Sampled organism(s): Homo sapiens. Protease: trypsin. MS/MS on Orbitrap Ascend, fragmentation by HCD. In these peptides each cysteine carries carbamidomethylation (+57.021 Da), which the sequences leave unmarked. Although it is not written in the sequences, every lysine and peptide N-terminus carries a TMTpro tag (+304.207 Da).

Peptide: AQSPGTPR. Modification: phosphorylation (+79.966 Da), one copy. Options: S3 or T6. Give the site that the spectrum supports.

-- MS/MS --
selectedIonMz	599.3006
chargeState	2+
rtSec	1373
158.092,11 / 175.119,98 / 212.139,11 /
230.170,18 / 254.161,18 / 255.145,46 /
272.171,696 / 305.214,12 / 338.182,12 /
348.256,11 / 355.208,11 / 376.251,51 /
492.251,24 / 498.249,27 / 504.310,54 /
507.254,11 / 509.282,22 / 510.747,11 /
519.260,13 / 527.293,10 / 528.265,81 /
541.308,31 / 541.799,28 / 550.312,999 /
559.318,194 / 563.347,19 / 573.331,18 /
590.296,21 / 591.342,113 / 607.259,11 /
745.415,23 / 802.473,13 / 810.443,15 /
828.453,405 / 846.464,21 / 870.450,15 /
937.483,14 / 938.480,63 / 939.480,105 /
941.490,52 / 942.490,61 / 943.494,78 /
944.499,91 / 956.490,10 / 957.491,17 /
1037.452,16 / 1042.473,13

The signal assigned to b3 at 591.342, y5 at 607.259 and b5 at 745.415 is compatible with T6 and not with S3. Modification site T6, peptide AQSPGT[Phospho]PR.

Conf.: near certain
Annotated peaks:
mz,ion
550.312,precursor-H3PO4^2+
272.171,y2
828.453,b6-H3PO4
591.342,b3
175.119,y1
504.310,b2
376.251,b1
255.145,y2-NH3
745.415,b5
509.282,y5-H3PO4
590.296,precursor-H2O^2+
563.347,a3
573.331,b3-H2O
254.161,y2-H2O
305.214,tag ion
607.259,y5
348.256,a1
158.092,y1-NH3
355.208,y3-H3PO4